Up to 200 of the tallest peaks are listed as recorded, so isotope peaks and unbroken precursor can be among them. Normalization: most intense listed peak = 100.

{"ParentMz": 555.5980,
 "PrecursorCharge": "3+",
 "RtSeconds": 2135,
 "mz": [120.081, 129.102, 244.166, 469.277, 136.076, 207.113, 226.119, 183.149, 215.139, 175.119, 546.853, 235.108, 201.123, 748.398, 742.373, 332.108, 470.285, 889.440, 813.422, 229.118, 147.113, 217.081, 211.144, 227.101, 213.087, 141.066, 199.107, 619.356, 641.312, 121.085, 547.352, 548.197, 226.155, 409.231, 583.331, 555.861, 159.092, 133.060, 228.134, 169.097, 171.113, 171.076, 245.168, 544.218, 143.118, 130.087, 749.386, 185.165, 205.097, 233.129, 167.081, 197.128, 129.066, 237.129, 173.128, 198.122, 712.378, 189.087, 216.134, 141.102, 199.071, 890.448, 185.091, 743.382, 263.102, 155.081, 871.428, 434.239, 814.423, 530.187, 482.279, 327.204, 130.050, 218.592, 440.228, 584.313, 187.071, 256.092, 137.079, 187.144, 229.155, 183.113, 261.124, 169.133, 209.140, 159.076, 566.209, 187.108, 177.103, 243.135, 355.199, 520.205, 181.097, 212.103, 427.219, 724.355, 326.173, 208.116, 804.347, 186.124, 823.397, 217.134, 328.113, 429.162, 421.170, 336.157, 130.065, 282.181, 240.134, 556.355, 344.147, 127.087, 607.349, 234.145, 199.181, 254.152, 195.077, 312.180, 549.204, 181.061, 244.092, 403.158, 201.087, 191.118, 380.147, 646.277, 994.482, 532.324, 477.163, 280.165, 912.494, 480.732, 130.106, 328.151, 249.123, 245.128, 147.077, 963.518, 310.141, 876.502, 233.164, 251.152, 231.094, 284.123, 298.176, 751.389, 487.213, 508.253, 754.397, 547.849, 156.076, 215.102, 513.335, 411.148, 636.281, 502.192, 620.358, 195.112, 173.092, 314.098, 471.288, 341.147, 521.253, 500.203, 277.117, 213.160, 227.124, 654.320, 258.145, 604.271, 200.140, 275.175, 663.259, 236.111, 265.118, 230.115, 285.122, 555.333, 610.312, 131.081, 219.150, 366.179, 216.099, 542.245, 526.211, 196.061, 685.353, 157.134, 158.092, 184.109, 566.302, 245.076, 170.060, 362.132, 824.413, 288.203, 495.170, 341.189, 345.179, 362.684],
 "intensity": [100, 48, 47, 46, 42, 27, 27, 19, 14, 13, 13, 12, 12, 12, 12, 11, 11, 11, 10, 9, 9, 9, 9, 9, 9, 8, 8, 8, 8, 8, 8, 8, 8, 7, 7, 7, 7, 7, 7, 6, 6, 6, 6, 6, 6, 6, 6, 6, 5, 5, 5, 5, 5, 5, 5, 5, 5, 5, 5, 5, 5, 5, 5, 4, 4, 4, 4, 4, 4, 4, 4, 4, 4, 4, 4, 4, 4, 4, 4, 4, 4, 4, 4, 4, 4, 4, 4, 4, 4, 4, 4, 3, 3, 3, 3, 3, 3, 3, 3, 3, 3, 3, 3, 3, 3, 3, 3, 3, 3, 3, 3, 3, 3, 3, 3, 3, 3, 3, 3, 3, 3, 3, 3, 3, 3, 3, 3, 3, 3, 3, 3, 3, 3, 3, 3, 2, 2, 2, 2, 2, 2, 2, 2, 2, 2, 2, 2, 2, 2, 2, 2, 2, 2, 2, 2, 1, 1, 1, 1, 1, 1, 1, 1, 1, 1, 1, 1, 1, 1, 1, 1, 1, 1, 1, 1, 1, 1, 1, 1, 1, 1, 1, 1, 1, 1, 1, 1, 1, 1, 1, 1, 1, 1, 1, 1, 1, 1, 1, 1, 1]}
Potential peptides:
  AYTDDPIFGTDPQPK [very strong, 99%]
Share of listed intensity explained: 41%
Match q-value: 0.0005
Source protein: Extracellular metalloprotease (CC77DRAFT_1040447, A0A177DM86)
Position in protein: 240-254
Order not fixed by the main ion series: A1-Y2, T10-D11, P12-Q13
Assignments: 120.081 F immonium, 129.102 y(1)-H2O, 244.166 y(2), 469.277 y(4), 136.076 Y immonium, 207.113 a(2), 235.108 b(2), 742.373 y(7), 332.108 int(TDD), 889.440 y(8), 147.113 y(1), 121.085 F immonium 13C, 548.197 b(5)-H2O, 226.155 y(2)-H2O, 245.168 y(2) 13C, 130.087 y(1)-NH3, 890.448 y(8) 13C, 743.382 y(7) 13C, 871.428 y(8)-H2O, 137.079 Y immonium 13C, 566.209 b(5), 355.199 y(3)-NH3, 326.173 int(DPI), 208.116 a(2) 13C, 328.113 int(DDP), 429.162 int(TDDP), 421.170 int(FGTD), 336.157 b(3), 549.204 b(5)-H2O 13C, 380.147 int(YTD), 314.098 int(TDD-H2O), 341.147 int(DPQ), 663.259 b(6), 236.111 b(2) 13C, 685.353 y(6), 362.132 int(YTD-H2O), 495.170 int(YTDD), 362.684 y(7)-H2O^2

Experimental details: Sample details: organism: Alternaria alternata; material: resting conidia. The proteins had been digested by trypsin. Instrument for these spectra: Q Exactive.